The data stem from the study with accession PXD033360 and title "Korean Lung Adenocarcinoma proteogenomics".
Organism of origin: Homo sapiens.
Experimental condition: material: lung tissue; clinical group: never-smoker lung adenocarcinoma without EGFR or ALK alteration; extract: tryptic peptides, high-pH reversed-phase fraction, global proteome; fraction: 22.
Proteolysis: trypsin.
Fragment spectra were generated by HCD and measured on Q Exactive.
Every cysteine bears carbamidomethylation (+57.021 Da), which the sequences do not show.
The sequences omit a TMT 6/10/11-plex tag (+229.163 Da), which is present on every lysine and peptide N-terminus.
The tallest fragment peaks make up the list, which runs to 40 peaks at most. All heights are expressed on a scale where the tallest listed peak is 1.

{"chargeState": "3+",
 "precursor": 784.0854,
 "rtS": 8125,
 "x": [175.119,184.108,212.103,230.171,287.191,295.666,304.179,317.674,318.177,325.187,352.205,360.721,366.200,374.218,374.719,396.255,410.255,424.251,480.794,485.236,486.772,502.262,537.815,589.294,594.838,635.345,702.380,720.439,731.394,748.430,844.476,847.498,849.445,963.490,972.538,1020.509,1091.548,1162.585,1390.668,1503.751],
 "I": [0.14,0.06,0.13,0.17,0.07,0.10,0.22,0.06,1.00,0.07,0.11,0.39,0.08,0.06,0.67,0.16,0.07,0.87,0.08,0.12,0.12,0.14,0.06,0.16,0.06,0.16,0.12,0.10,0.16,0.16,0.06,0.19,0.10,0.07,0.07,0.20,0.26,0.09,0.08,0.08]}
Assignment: GHPNIVINNAAGNFISPTER (prob. 0.99)
PTMs: only the fixed ones; Precursor error: -2.1 ppm; Matched intensity: 79%; From protein: 2,4-dienoyl-CoA reductase [(3E)-enoyl-CoA-producing], mitochondrial (DECR1, Q16698); Residues: 136-155; Stretches of unproven order: P3-N4, P17-E19
Annotation: [(175.119, "y1"), (184.108, "int(PN-CO)"), (212.103, "int(PN)"), (230.171, "cleaved tag"), (287.191, "b1"), (318.177, "b4^2"), (325.187, "int(PNI)"), (374.719, "b5^2"), (396.255, "a2"), (424.251, "b2"), (480.794, "b7^2"), (485.236, "y4-NH3"), (502.262, "y4"), (537.815, "b8^2"), (589.294, "y5"), (594.838, "b9^2"), (635.345, "b4"), (702.380, "y6"), (720.439, "a5"), (748.430, "b5"), (847.498, "b6"), (849.445, "y7"), (963.490, "y8"), (1020.509, "y9"), (1091.548, "y10"), (1162.585, "y11"), (1390.668, "y13"), (1503.751, "y14")]